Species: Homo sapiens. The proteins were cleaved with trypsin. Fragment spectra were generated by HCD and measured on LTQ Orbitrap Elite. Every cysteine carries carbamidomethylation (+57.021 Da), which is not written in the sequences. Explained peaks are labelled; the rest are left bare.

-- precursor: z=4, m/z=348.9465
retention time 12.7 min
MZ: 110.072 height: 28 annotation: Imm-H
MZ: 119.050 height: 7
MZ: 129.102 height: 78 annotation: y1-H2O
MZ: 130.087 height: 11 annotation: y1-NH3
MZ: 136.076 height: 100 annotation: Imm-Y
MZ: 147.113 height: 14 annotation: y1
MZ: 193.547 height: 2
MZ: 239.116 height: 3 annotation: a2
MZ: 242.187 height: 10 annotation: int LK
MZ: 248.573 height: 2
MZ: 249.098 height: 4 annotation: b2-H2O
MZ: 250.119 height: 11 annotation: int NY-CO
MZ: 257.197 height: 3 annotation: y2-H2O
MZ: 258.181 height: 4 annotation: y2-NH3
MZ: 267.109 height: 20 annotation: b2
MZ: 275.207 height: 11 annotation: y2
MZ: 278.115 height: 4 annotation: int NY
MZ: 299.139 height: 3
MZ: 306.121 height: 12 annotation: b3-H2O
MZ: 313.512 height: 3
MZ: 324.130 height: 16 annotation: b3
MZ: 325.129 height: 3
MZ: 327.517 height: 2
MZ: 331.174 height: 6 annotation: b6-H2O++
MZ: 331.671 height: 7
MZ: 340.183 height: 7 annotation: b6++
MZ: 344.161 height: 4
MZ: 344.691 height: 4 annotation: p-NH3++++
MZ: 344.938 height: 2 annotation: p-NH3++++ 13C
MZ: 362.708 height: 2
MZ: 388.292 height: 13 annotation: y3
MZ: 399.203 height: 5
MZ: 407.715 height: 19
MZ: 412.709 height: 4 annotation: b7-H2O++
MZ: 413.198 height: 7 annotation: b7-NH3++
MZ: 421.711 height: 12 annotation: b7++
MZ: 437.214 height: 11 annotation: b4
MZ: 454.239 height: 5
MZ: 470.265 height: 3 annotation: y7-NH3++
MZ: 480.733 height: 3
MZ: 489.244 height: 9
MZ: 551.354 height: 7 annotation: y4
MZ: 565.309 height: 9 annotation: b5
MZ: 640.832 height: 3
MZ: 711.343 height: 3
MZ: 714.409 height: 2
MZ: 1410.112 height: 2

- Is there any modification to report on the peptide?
  Nope.

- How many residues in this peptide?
  A total of 11 residues.

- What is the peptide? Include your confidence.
    HEGLKNYYLKK: very high, 99%

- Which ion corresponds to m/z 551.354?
  The identity of the m/z 551.354 peak is y4: the last 4 residues (YLKK), charge 1+.